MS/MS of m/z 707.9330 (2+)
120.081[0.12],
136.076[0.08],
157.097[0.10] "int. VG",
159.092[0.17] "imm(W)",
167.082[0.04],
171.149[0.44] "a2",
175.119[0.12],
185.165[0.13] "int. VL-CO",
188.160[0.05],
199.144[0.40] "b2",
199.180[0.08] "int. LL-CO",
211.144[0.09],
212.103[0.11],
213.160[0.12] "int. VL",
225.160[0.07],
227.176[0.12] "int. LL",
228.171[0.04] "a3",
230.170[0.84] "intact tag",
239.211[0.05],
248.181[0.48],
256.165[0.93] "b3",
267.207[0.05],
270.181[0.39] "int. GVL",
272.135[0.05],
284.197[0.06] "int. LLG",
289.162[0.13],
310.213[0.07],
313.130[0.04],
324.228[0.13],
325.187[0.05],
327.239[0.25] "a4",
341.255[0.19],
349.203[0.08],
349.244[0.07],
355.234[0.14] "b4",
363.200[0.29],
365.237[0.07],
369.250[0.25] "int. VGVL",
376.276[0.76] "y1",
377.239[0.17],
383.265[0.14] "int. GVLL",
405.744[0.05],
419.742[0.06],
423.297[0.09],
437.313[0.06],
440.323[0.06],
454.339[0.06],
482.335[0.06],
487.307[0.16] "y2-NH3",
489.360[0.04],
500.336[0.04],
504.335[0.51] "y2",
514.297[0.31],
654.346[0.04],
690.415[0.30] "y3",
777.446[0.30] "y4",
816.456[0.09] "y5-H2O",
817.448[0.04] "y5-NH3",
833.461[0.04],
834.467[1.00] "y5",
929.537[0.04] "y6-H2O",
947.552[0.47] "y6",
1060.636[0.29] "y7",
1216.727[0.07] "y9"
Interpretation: VVGVLLGSWQK[TMT6plex] 99%
Mods: a TMT 6/10/11-plex tag on K11 | Elemental formula: C64[13C]4H112N15[15N]O16 | Calculated monoisotopic mass: 1413.8547 Da | Precursor error: -2.3 ppm | Share of listed intensity explained: 71% | Bond coverage: 9 of 10 | Protein match: 26S proteasome non-ATPase regulatory subunit 7 (PSMD7, P51665) | Protein positions: 35-45

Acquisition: The sample originates from Homo sapiens. The peptides result from digestion with trypsin. Measured on Q Exactive (HCD).